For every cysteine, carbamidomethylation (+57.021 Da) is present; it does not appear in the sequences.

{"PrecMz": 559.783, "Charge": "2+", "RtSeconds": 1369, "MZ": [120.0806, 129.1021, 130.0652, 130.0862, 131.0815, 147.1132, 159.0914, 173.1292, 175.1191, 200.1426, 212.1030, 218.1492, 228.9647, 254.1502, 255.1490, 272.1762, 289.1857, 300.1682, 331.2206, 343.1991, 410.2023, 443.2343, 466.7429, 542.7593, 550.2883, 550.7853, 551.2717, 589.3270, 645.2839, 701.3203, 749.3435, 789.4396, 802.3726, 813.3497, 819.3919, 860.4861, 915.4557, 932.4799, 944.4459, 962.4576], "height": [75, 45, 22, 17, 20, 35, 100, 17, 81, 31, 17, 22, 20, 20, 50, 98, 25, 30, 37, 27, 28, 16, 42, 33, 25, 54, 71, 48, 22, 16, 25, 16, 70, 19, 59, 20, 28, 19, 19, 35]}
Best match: WLTEEERR
Assignment confidence: 98%
Not ruled out: -
Calculated mass: 1117.5516 Da; Explained intensity: 49%; Bond coverage: 4 of 7; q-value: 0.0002; Precursor neutral mass: 1117.551 Da
Labelled peaks:
mz,ion
175.1191,y1
331.2206,y2
819.3919,y6
410.2023,y6^2
932.4799,y7
466.7429,y7^2
300.1682,b2
944.4459,b7
443.2343,y3-NH3
701.3203,y5-NH3
802.3726,y6-NH3
915.4557,y7-NH3
272.1762,a2
551.2717,prec-NH3^2
159.0914,Imm-W

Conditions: Conditions of this sample: organism: Metallosphaera javensis and Candidatus Micrarchaeota ARM-1; material: whole cells; treatment: co-culture with symbiont ARM-1. Digestion enzyme: trypsin. Run on Orbitrap Exploris 480, fragmented with HCD.